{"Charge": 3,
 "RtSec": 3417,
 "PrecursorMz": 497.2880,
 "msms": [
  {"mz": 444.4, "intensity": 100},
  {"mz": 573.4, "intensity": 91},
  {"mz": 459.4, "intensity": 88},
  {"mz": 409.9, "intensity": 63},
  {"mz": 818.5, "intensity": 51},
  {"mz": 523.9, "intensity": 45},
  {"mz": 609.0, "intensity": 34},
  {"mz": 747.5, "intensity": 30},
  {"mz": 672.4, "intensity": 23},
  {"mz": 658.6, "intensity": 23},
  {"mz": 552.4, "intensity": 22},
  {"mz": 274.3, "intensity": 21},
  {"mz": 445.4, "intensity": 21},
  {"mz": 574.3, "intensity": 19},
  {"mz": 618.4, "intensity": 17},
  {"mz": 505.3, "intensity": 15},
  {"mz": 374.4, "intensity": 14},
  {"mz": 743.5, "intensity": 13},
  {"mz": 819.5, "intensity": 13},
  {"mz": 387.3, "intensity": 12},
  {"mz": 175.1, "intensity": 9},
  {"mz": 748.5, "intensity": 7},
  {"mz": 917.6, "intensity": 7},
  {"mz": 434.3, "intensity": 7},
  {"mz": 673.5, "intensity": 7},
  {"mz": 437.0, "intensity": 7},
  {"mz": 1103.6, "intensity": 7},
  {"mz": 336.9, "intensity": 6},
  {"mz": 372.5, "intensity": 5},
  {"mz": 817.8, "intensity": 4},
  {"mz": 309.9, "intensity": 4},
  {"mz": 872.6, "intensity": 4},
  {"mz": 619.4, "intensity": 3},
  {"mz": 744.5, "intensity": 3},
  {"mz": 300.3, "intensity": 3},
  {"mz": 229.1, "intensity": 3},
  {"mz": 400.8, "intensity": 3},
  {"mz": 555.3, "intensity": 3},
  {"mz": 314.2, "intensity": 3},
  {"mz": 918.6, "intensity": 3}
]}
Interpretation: [iTRAQ8plex]-EALEAVEGLVR [almost certain]
Modifications: an iTRAQ 8-plex tag on the N-terminus; Molecular formula: C58[13C]7H112N17[15N]O21; Monoisotopic mass: 1488.8455 Da; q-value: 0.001; Protein match: Cytoskeleton-associated protein 5 (Ckap5, A0A8I6ALB1); Location: 298-308
Labelled peaks:
| m/z | ion |
|---|---|
| 444.4 | y4 |
| 573.4 | y5 |
| 459.4 | b6++ |
| 409.9 | b5++ |
| 818.5 | b5 |
| 523.9 | b7++ |
| 609.0 | b9++ |
| 747.5 | b4 |
| 672.4 | y6 |
| 658.6 | b10++ |
| 552.4 | b8++ |
| 274.3 | y2 |
| 445.4 | y4 13C |
| 574.3 | y5 13C |
| 618.4 | b3 |
| 505.3 | b2 |
| 374.4 | b4++ |
| 743.5 | y7 |
| 819.5 | b5 13C |
| 387.3 | y3 |
| 175.1 | y1 |
| 748.5 | b4 13C |
| 917.6 | b6 |
| 434.3 | b1 |
| 673.5 | y6 13C |
| 437.0 | y8++ |
| 1103.6 | b8 |
| 336.9 | y6++ |
| 372.5 | y7++ |
| 872.6 | y8 |
| 619.4 | b3 13C |
| 744.5 | y7 13C |
| 400.8 | b5-H2O++ |
| 555.3 | y5-H2O |
| 918.6 | b6 13C |

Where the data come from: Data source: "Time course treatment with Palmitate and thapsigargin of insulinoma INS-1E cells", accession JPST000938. The sample analysed here came from Rattus rattus. Sample conditions: material: INS-1E insulinoma cells; strain: INS-1E. Proteins were proteolysed with trypsin. Note that the data were acquired on LTQ Orbitrap Velos with CID fragmentation. MS2 resolution: low (0.5 m/z tolerance).